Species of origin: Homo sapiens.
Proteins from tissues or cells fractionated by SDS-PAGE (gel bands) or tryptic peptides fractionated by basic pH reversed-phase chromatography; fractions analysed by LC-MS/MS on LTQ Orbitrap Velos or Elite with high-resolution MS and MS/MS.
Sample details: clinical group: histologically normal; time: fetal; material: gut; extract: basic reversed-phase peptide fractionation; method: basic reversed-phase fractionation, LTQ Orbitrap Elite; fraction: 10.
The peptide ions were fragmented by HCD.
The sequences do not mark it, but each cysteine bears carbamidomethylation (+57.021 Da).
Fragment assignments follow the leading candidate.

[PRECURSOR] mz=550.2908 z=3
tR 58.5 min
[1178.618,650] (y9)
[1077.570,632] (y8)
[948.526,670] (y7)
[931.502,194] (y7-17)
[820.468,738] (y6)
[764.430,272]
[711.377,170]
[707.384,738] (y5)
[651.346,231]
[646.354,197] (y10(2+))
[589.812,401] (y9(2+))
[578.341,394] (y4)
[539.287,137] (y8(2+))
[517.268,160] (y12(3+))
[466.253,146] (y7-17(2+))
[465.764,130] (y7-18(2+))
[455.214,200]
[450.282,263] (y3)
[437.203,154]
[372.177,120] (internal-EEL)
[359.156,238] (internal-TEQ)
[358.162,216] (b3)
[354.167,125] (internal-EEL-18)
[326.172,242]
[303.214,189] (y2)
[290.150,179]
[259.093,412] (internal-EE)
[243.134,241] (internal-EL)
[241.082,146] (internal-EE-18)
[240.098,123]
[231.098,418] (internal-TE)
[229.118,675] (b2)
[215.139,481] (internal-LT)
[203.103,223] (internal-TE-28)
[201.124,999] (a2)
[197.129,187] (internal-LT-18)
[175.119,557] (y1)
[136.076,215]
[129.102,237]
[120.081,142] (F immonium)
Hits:
#1 VEELTEQLEQFKR (secure, 99%)
Molecular formula: C72H117N19O25 | Theoretical neutral mass: 1647.8468 Da | Precursor error: +2.3 ppm | Neutral mass: 1647.851 Da | Order not shown by the fragments: none